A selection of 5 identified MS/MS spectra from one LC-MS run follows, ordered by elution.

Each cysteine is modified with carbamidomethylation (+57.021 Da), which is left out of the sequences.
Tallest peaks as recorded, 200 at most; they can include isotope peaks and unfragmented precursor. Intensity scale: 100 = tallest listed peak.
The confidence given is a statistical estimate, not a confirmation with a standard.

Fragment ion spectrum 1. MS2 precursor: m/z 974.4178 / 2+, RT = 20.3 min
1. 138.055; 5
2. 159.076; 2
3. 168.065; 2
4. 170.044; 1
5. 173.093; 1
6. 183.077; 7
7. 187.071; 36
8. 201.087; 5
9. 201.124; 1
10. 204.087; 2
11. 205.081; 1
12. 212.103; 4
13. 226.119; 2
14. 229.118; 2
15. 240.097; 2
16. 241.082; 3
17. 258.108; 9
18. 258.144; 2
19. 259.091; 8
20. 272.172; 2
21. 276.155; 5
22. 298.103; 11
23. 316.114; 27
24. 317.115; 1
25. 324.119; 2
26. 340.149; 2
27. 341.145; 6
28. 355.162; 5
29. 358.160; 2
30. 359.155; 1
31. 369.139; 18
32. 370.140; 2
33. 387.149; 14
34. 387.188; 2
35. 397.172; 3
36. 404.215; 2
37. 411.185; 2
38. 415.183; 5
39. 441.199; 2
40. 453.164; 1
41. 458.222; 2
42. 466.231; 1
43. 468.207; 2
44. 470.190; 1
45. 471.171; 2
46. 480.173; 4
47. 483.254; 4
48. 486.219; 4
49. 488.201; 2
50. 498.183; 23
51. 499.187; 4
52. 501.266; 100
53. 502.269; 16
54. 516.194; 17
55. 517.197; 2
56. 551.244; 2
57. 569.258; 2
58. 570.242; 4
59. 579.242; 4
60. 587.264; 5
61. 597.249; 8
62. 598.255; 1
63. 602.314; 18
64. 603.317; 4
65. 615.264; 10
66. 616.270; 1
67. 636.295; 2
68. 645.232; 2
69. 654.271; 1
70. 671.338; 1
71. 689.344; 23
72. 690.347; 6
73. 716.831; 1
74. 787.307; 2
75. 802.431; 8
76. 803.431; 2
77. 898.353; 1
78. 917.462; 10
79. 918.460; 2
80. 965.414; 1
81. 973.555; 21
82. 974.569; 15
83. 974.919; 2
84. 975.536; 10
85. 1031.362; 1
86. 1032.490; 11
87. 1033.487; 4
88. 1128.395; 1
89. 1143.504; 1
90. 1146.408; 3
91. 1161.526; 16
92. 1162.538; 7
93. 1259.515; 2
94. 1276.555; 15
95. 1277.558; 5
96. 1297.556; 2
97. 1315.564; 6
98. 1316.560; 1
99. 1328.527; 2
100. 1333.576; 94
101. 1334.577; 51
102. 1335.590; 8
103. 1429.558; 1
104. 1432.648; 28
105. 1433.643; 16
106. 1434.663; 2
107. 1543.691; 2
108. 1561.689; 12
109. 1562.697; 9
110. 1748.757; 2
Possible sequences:
1. EAGEEVGDEDDLSTPQEK, 99%
Explained intensity: 86%
Fragment matches:
internal-GE-CO 159.076
a2+ 173.093
b2-H2O+ 183.077
internal-GE 187.071
b2+ 201.087
internal-LS 201.124
internal-PQ 226.119
internal-EV 229.118
b3-H2O+ 240.097
internal-EE-H2O 241.082
b3+ 258.108
y2-H2O+ 258.144
internal-EE 259.091
y2+ 276.155
internal-GEE-H2O 298.103
internal-GEE 316.114
internal-GEE isotope 317.115
internal-EEV-H2O 340.149
internal-PQE 355.162
internal-EEV 358.160
a4+ 359.155
b4-H2O+ 369.139
b4-H2O+ isotope 370.140
b4+ 387.149
y3-NH3+ 387.188
y3+ 404.215
internal-GEEV 415.183
y4-H2O+ 483.254
a5+ 488.201
b5-H2O+ 498.183
b5-H2O+ isotope 499.187
y4+ 501.266
y4+ isotope 502.269
b5+ 516.194
b5+ isotope 517.197
a6+ 587.264
b6-H2O+ 597.249
b6-H2O+ isotope 598.255
y5+ 602.314
y5+ isotope 603.317
b6+ 615.264
b6+ isotope 616.270
b7-H2O+ 654.271
y6-H2O+ 671.338
y6+ 689.344
y6+ isotope 690.347
y13++ 716.831
b8+ 787.307
y7+ 802.431
y7+ isotope 803.431
y8+ 917.462
y8+ isotope 918.460
p-H2O++ 965.414
y9+ 1032.490
y9+ isotope 1033.487
b11-H2O+ 1128.395
b11+ 1146.408
y10+ 1161.526
y10+ isotope 1162.538
y11+ 1276.555
y11+ isotope 1277.558
y12-H2O+ 1315.564
y12-H2O+ isotope 1316.560
y12+ 1333.576
y12+ isotope 1334.577
y12+ 2nd isotope 1335.590
b14-H2O+ 1429.558
y13+ 1432.648
y13+ isotope 1433.643
y14-H2O+ 1543.691
y14+ 1561.689
y14+ isotope 1562.697

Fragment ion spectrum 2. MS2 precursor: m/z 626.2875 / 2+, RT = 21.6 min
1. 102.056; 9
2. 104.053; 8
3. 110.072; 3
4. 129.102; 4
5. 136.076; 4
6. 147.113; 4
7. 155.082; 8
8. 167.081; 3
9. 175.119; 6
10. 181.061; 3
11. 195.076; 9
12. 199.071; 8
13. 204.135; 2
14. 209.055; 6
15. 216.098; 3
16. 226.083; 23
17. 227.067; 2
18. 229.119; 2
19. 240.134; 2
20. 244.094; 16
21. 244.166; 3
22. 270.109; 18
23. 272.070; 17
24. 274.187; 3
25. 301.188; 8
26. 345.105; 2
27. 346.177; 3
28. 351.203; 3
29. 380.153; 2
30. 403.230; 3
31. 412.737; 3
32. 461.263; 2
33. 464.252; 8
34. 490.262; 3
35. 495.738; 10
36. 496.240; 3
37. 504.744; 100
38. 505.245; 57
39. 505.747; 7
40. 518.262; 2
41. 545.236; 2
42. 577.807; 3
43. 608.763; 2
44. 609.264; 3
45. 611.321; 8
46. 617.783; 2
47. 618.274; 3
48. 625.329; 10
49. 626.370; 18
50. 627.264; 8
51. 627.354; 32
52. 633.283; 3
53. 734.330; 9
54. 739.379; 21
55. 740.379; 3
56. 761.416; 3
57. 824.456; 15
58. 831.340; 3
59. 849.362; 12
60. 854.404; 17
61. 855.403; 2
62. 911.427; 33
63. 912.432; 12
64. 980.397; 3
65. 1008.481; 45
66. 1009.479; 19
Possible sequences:
1. ENPGDGAFYGPK, 99%
Explained intensity: 67%
Fragment matches:
a1+ 102.056
y1-H2O+ 129.102
imm(Y) 136.076
y1+ 147.113
internal-PG 155.082
a2+ 216.098
b2-H2O+ 226.083
b2-NH3+ 227.067
b2+ 244.094
y2+ 244.166
internal-PGD 270.109
y3+ 301.188
b4-H2O+ 380.153
y4+ 464.252
y10-H2O++ 495.738
y10-H2O++ isotope 496.240
y10++ 504.744
y10++ isotope 505.245
y10++ 2nd isotope 505.747
internal-PGDGAF 545.236
y5+ 611.321
y7+ 739.379
y7+ isotope 740.379
y8+ 854.404
y8+ isotope 855.403
y9+ 911.427
y9+ isotope 912.432
y10+ 1008.481
y10+ isotope 1009.479

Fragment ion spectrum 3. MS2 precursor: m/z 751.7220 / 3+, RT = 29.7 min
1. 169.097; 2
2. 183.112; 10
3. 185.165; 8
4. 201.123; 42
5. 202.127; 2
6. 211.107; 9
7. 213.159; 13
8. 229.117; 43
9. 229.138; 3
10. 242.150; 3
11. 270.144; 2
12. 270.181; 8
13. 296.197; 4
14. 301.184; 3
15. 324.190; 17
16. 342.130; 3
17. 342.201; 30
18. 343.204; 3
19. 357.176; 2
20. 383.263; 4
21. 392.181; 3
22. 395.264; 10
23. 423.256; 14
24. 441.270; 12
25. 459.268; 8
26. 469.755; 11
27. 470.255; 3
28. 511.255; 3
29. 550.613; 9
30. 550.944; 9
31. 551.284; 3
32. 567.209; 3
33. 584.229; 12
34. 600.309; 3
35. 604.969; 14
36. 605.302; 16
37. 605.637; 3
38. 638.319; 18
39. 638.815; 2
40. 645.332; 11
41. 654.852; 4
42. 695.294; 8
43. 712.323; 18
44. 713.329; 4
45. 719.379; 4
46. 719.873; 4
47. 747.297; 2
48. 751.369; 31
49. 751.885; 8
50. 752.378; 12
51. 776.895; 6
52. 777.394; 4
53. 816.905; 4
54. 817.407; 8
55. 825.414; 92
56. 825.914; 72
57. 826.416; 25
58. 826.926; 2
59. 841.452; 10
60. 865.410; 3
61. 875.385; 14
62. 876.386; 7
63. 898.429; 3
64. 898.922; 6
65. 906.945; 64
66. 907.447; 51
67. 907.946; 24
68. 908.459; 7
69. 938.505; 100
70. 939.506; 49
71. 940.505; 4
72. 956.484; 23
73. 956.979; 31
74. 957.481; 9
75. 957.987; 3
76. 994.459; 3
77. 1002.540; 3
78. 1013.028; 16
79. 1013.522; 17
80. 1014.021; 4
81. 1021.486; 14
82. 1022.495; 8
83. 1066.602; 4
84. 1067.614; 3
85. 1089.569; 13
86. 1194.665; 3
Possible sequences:
1. EVIVYPDENQKPPVGEGLNR, 99%
Explained intensity: 76%
Fragment matches:
internal-VI-CO 185.165
a2+ 201.123
a2+ isotope 202.127
b2-H2O+ 211.107
internal-VI 213.159
b2+ 229.117
b3-H2O+ 324.190
internal-PDE 342.130
b3+ 342.201
b3+ isotope 343.204
internal-GEGL 357.176
b4-H2O+ 423.256
b4+ 441.270
y4+ 459.268
y9++ 469.755
y9++ isotope 470.255
internal-PDENQ 584.229
y6+ 645.332
y12++ 654.852
internal-PDENQK 712.323
internal-PDENQK isotope 713.329
y13++ 719.379
y14++ 776.895
y14++ isotope 777.394
y15-NH3++ 816.905
y15-NH3++ isotope 817.407
y15++ 825.414
y15++ isotope 825.914
y15++ 2nd isotope 826.416
y8+ 841.452
y16-NH3++ 898.429
y16++ 906.945
y16++ isotope 907.447
y16++ 2nd isotope 907.946
y9+ 938.505
y9+ isotope 939.506
y9+ 2nd isotope 940.505
y17++ 956.484
y17++ isotope 956.979
y17++ 2nd isotope 957.481
y17++ 3rd isotope 957.987
y18++ 1013.028
y18++ isotope 1013.522
y18++ 2nd isotope 1014.021
y10+ 1066.602
y10+ isotope 1067.614
y11+ 1194.665

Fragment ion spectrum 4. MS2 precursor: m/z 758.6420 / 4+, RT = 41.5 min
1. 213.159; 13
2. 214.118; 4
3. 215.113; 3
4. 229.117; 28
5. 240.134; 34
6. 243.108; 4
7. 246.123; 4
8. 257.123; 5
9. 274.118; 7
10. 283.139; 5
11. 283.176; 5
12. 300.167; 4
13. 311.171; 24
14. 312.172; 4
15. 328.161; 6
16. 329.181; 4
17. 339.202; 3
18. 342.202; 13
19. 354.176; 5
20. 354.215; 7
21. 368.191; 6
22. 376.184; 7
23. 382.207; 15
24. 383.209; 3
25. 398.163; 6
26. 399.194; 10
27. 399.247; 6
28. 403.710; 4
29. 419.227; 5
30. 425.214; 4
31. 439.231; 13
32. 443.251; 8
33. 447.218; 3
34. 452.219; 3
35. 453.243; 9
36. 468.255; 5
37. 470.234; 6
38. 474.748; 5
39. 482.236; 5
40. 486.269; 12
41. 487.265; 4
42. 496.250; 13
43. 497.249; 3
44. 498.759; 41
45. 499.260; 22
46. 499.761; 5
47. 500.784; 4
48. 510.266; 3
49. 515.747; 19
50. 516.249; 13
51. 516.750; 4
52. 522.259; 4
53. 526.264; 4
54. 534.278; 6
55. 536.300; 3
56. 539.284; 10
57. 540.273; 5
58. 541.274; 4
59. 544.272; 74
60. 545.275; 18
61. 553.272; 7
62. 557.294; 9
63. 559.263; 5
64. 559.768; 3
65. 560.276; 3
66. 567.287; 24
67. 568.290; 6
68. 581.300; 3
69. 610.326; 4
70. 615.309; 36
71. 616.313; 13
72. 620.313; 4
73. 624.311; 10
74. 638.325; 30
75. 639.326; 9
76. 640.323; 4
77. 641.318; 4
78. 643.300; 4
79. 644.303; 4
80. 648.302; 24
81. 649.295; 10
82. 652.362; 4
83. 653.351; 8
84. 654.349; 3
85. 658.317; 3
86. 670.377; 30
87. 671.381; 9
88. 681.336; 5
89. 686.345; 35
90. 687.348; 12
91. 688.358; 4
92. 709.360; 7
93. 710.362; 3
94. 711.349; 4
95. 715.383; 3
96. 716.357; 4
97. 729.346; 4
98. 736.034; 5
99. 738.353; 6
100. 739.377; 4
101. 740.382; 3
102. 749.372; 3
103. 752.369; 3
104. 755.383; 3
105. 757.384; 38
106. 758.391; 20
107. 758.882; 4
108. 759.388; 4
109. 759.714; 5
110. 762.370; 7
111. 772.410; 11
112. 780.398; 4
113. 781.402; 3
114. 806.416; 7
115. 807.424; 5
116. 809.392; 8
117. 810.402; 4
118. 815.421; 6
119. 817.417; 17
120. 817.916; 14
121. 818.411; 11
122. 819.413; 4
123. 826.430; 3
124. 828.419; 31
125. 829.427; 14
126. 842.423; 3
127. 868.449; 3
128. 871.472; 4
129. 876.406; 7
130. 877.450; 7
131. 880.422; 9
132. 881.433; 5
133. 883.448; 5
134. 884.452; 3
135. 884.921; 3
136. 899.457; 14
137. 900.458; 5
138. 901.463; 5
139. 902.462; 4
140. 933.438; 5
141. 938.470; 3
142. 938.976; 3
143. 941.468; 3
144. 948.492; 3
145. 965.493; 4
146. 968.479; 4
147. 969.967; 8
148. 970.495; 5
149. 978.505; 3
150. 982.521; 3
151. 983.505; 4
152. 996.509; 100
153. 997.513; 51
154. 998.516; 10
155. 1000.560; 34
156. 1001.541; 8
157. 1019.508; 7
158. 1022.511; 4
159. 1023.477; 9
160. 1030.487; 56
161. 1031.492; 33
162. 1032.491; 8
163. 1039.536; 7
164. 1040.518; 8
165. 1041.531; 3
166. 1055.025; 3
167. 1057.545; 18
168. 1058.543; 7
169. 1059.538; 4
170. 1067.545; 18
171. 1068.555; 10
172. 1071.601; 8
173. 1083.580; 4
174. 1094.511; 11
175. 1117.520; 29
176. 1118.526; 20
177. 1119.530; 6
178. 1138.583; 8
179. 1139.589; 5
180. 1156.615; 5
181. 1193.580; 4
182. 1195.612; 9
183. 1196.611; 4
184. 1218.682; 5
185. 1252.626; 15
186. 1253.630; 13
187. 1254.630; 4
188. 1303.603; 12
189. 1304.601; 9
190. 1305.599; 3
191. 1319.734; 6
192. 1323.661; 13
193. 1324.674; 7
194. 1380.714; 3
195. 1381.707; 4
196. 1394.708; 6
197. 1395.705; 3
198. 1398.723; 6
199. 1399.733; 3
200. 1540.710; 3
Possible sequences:
1. DLITNISSGVGVGGGAPAAAAGGAAPAAAAAPAGGDK, 99%
Explained intensity: 52%
Fragment matches:
internal-GVG 214.118
b2+ 229.117
internal-APA 240.134
internal-GGGA 243.108
internal-AAGG 257.123
internal-GGAP 283.139
internal-APAA 311.171
internal-APAA isotope 312.172
internal-ITN 329.181
b3+ 342.202
y4+ 376.184
internal-PAAAA 382.207
internal-PAAAA isotope 383.209
internal-PAAAAG 439.231
b4+ 443.251
y5+ 447.218
internal-PAAAAA 453.243
y12++ 498.759
y12++ isotope 499.260
y12++ 2nd isotope 499.761
y6-H2O+ 526.264
y13++ 534.278
b5-H2O+ 539.284
y6+ 544.272
y6+ isotope 545.275
b5+ 557.294
y7+ 615.309
y7+ isotope 616.313
b6-H2O+ 652.362
b6-NH3+ 653.351
b6-NH3+ isotope 654.349
b6+ 670.377
b6+ isotope 671.381
y8+ 686.345
y8+ isotope 687.348
y9-H2O+ 739.377
y9-H2O+ isotope 740.382
y21++ 817.417
y21++ isotope 817.916
y21++ 2nd isotope 818.411
b8-H2O+ 826.430
y10+ 828.419
y10+ isotope 829.427
b9-H2O+ 883.448
b9-H2O+ isotope 884.452
y11+ 899.457
y11+ isotope 900.458
y11+ 2nd isotope 901.463
y11+ 3rd isotope 902.462
y25++ 938.470
y25++ isotope 938.976
y12-H2O+ 978.505
b10-H2O+ 982.521
b10-NH3+ 983.505
y12+ 996.509
y12+ isotope 997.513
y12+ 2nd isotope 998.516
b11-H2O+ 1039.536
b11-NH3+ 1040.518
b11+ 1057.545
b11+ isotope 1058.543
b11+ 2nd isotope 1059.538
y13+ 1067.545
y13+ isotope 1068.555
y14+ 1138.583
y14+ isotope 1139.589
b12+ 1156.615
y15+ 1195.612
y15+ isotope 1196.611
y16+ 1252.626
y16+ isotope 1253.630
y16+ 2nd isotope 1254.630
y17+ 1323.661
y17+ isotope 1324.674
b16-H2O+ 1380.714
b16-NH3+ 1381.707
y18+ 1394.708
y18+ isotope 1395.705
b16+ 1398.723
b16+ isotope 1399.733

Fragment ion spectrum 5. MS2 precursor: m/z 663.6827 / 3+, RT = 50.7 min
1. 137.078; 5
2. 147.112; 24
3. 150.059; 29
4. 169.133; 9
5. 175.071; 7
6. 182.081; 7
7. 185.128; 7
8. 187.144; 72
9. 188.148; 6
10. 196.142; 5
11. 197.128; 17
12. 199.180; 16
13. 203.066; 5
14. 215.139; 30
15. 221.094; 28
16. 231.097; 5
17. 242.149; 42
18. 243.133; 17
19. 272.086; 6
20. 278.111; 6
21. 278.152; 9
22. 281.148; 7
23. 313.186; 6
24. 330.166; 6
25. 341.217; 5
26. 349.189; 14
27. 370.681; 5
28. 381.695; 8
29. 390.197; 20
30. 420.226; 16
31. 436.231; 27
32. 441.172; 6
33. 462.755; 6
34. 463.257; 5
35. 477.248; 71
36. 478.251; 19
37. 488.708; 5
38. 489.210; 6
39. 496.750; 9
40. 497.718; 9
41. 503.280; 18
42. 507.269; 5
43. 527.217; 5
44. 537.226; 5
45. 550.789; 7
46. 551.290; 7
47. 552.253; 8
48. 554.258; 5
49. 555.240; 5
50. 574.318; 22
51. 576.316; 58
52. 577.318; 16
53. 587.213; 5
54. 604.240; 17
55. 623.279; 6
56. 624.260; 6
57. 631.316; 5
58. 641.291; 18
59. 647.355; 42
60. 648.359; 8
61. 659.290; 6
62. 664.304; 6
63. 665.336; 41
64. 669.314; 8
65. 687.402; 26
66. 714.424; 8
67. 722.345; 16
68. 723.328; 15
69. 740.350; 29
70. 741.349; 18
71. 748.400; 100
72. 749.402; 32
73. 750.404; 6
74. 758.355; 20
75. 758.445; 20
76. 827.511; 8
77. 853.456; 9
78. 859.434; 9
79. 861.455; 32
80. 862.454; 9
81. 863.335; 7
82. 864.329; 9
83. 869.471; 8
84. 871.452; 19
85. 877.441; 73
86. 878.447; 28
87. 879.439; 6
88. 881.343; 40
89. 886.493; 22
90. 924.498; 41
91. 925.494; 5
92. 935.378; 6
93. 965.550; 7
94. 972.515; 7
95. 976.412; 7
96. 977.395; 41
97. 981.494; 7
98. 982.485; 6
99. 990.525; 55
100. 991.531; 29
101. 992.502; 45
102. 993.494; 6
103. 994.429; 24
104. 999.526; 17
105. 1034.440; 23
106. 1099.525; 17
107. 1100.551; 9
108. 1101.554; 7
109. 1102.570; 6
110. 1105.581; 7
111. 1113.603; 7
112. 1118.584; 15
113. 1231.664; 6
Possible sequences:
1. TLDNGASVIQLETAVGAAMK, 99%
Explained intensity: 51%
Fragment matches:
y1+ 147.112
a2+ 187.144
a2+ isotope 188.148
b2-H2O+ 197.128
b2+ 215.139
internal-ET 231.097
internal-IQ 242.149
internal-LE 243.133
y2+ 278.152
b3+ 330.166
internal-VIQ 341.217
y3+ 349.189
y4+ 420.226
y5+ 477.248
y5+ isotope 478.251
y11-H2O++ 550.789
y11-H2O++ isotope 551.290
b6-H2O+ 554.258
b6-NH3+ 555.240
y6+ 576.316
y6+ isotope 577.318
b7-H2O+ 641.291
y7+ 647.355
y7+ isotope 648.359
b8-H2O+ 740.350
b8-H2O+ isotope 741.349
y8+ 748.400
y8+ isotope 749.402
y8+ 2nd isotope 750.404
y9-H2O+ 859.434
b9+ 871.452
y9+ 877.441
y9+ isotope 878.447
y18-NH3++ 879.439
y10-H2O+ 972.515
b10-H2O+ 981.494
b10-NH3+ 982.485
y10+ 990.525
y10+ isotope 991.531
y11+ 1118.584
y12+ 1231.664

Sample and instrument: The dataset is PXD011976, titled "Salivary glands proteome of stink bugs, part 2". Material from Nezara viridula was analysed. Salivary gland proteomes of two phytophagous stink bugs, the invasive brown marmorated stink bug and the native southern green stink bug, were characterised by LC-MS/MS to compare salivary protein functions relevant to plant-insect interactions. This part of the dataset holds the southern green stink bug sample. Salivary glands from four mature females dissected, crushed and sonicated in extraction buffer; reduced, alkylated, cleaned up with a 2D Clean-Up Kit, digested in solution with trypsin; LC-MS/MS on Q Exactive Plus, positive ion mode. Sample conditions: material: salivary glands; sex and stage: mature female; extract: soluble protein extract, trypsin digest. Protease for the digest: trypsin. Data acquired on Q Exactive Plus.